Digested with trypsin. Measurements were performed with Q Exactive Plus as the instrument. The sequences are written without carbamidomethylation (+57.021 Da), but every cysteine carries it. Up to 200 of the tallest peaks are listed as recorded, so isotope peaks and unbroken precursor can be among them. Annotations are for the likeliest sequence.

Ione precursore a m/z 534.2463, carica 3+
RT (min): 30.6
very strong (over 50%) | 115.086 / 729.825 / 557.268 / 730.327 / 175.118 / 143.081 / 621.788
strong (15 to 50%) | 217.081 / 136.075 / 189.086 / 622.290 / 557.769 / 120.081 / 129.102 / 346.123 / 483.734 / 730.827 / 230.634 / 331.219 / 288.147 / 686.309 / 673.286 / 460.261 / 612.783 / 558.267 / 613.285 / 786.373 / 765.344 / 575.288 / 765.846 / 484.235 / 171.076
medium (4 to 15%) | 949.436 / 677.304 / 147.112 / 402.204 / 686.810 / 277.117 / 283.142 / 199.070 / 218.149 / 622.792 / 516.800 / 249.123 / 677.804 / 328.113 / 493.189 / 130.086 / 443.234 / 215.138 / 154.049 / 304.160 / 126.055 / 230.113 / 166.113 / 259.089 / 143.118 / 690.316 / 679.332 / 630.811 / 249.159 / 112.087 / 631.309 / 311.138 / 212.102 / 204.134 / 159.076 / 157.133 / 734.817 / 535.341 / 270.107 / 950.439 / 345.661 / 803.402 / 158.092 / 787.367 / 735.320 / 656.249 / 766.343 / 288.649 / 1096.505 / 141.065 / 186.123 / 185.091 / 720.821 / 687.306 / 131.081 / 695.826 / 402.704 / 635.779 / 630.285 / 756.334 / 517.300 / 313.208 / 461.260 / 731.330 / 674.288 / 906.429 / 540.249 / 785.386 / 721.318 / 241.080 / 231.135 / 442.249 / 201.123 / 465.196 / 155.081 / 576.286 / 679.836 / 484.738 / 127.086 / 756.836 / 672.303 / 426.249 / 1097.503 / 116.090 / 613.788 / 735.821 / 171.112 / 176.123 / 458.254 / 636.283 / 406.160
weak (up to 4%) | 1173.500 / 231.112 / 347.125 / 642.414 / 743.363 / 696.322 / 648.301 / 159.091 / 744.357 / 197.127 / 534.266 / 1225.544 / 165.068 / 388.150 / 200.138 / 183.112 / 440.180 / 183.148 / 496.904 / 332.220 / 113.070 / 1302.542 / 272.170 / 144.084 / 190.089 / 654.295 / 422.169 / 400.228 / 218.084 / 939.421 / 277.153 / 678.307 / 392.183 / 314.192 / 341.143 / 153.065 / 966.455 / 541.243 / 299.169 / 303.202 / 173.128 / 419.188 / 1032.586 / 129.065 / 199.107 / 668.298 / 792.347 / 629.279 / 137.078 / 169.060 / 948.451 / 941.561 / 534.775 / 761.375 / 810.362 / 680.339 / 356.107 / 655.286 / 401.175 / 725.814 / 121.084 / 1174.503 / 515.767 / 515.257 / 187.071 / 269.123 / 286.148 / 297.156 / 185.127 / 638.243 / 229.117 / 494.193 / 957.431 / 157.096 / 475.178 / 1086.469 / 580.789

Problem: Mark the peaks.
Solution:
| m/z | ion |
|---|---|
| 175.118 | y1+ +R |
| 331.219 | y2+ +R |
| 166.113 | y2++ |
| 460.261 | y3+ +E |
| 230.634 | y3++ |
| 575.288 | y4+ +D |
| 288.147 | y4++ |
| 690.316 | y5+ +D |
| 345.661 | y5++ |
| 803.402 | y6+ +I |
| 402.204 | y6++ |
| 966.455 | y7+ +Y |
| 483.734 | y7++ |
| 557.268 | y8++ +F |
| 621.788 | y9++ +E |
| 686.309 | y10++ +E |
| 729.825 | y11++ +S |
| 765.344 | y12++ +A |
| 143.081 | b2+ +AA |
| 230.113 | b3+ +S |
| 158.092 | y1-NH3+ |
| 313.208 | y2-H2O+ |
| 314.192 | y2-NH3+ |
| 442.249 | y3-H2O+ |
| 443.234 | y3-NH3+ |
| 672.303 | y5-H2O+ |
| 673.286 | y5-NH3+ |
| 785.386 | y6-H2O+ |
| 786.373 | y6-NH3+ |
| 948.451 | y7-H2O+ |
| 949.436 | y7-NH3+ |
| 1096.505 | y8-NH3+ |
| 1225.544 | y9-NH3+ |
| 612.783 | y9-H2O++ |
| 677.304 | y10-H2O++ |
| 720.821 | y11-H2O++ |
| 756.334 | y12-H2O++ |
| 212.102 | b3-H2O+ |
| 341.143 | b4-H2O+ |
| 115.086 | a2+ |
| 131.081 | AS-CO internal |
| 141.065 | AS-H2O internal |
| 159.076 | AS internal |
| 189.086 | SE-CO internal |
| 199.070 | SE-H2O internal |
| 201.123 | ID-CO internal |
| 217.081 | SE internal |
| 229.117 | ID internal |
| 241.080 | EE-H2O internal |
| 249.123 | EF-CO internal |
| 249.159 | YI-CO internal |
| 259.089 | EE internal |
| 277.117 | EF internal |
| 277.153 | YI internal |
| 283.142 | FY-CO internal |
| 286.148 | ER internal |
| 311.138 | FY internal |
| 328.113 | SEE-H2O internal |
| 346.123 | SEE internal |
| 388.150 | EEF-H2O internal |
| 392.183 | YID internal |
| 401.175 | DER internal |
| 406.160 | EEF internal |
| 422.169 | EFY-H2O internal |
| 440.180 | EFY internal |
| 493.189 | SEEF internal |
| 112.087 | R-NH3 immonium |
| 120.081 | F immonium |
| 136.075 | Y immonium |
| 116.090 | a2+ isotope |
| 121.084 | F immonium isotope |
| 137.078 | Y immonium isotope |
| 144.084 | b2+ isotope |
| 176.123 | y1+ isotope |
| 190.089 | SE-CO internal isotope |
| 218.084 | SE internal isotope |
| 231.135 | y3++ isotope |
| 288.649 | y4++ isotope |
| 332.220 | y2+ isotope |
| 347.125 | SEE internal isotope |
| 402.704 | y6++ isotope |
| 461.260 | y3+ isotope |
| 484.235 | y7++ isotope |
| 484.738 | y7++ 2nd isotope |
| 494.193 | SEEF internal isotope |
| 557.769 | y8++ isotope |
| 558.267 | y8++ 2nd isotope |
| 576.286 | y4+ isotope |
| 613.285 | y9-H2O++ isotope |
| 613.788 | y9-H2O++ 2nd isotope |
| 622.290 | y9++ isotope |
| 622.792 | y9++ 2nd isotope |
| 674.288 | y5-NH3+ isotope |
| 677.804 | y10-H2O++ isotope |
| 678.307 | y10-H2O++ 2nd isotope |
| 686.810 | y10++ isotope |
| 687.306 | y10++ 2nd isotope |
| 721.318 | y11-H2O++ isotope |
| 730.327 | y11++ isotope |
| 730.827 | y11++ 2nd isotope |
| 731.330 | y11++ 3rd isotope |
| 756.836 | y12-H2O++ isotope |
| 765.846 | y12++ isotope |
| 766.343 | y12++ 2nd isotope |
| 950.439 | y7-NH3+ isotope |
| 1097.503 | y8-NH3+ isotope |

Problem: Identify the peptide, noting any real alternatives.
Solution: AASEEFYIDDERR
Conf.: 99%
Alternatives: -

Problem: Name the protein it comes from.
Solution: Cytochrome b6-f complex iron-sulfur subunit-like transmembrane anchor domain-containing protein (PTTT1_LOCUS8105, A0A8J9X0L8), residues 2 to 14.

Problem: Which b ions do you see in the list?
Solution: b2 and b3.

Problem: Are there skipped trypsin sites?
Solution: The enzyme failed to cut after R12, giving a count of 1.

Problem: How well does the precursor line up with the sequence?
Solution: A theoretical m/z of 534.2461 puts the error at +0.3 ppm.